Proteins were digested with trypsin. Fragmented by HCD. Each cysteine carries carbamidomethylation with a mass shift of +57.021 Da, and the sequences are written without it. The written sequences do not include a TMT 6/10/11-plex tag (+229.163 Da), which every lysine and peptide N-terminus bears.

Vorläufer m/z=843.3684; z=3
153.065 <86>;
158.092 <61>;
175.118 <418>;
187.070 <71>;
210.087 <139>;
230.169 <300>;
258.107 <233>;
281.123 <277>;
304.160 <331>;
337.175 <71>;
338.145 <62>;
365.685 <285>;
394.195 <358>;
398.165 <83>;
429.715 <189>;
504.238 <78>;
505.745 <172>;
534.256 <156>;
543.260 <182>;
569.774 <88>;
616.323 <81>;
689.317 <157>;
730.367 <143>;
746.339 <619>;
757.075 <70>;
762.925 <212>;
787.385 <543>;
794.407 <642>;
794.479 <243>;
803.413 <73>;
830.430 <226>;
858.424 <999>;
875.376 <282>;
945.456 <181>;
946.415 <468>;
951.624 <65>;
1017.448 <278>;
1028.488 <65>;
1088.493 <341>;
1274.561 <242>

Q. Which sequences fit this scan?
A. TGGGGGGGGAST(+79.97)GAGEAAAEGGQAEER - 0.95

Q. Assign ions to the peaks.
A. 175.118 y1 | 304.160 y2 | 504.238 y4 | 689.317 y6 | 746.339 y7 | 875.376 y8 | 946.415 y9 | 1017.448 y10 | 1088.493 y11 | 1274.561 y13 | 616.323 b6 | 730.367 b8 | 787.385 b9 | 858.424 b10 | 945.456 b11 | 158.092 y1-NH3 | 1028.488 b12-H3PO4 | 830.430 a10 | 187.070 int(GE) | 258.107 int(AGE) | 230.169 cleaved tag

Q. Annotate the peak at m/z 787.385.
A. m/z 787.385 is assigned as b9, that is, the first 9 residues (TGGGGGGGG), charge 1+.

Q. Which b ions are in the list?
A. b6, b8, b9, b10 and b11.

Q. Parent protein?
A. Uncharacterized protein (CHLRE_15g636600v5, A0A2K3CWI5), residues 1020 to 1046.